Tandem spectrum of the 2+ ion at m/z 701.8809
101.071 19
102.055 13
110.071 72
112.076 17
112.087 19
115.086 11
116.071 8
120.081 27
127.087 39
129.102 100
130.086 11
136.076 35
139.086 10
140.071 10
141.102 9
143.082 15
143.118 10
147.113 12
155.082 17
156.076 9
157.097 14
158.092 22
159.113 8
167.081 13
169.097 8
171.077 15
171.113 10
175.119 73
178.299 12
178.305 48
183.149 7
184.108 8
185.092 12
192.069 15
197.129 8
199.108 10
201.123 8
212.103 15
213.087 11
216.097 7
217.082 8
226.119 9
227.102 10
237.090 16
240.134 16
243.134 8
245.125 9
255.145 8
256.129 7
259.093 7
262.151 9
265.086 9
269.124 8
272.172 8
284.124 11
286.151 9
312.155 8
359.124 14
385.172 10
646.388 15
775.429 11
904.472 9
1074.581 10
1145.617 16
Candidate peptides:
1. KEAGLEESIAISR, probability 99%
Modified residues: none | Molecular formula: C59H103N17O22 | Error: +0.6 ppm | Intensity explained: 22% | Bond coverage: 7 of 12 | From protein: 2-oxoglutarate dehydrogenase, mitochondrial (O3P69_000035, A0AAW0UVD4) | Measured neutral mass: 1401.747 Da | Residues whose order the peaks leave open: K1-E2, G4-L5, S8-I11
Annotation: y1 +R (175.119) | y2 +S (262.151) | y6 (646.388) | y7 +E (775.429) | y8 +E (904.472) | y10 +GL (1074.581) | y11 +A (1145.617) | y1-NH3 (158.092) | y2-NH3 (245.125) | b2-H2O (240.134) | b3-NH3 (312.155) | immonium E (102.055) | immonium R-NH3 (112.087)

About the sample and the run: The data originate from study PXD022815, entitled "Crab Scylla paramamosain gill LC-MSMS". Sample source (organism): Scylla paramamosain. Digested with trypsin. Instrument and fragmentation method: Orbitrap Fusion Lumos, HCD.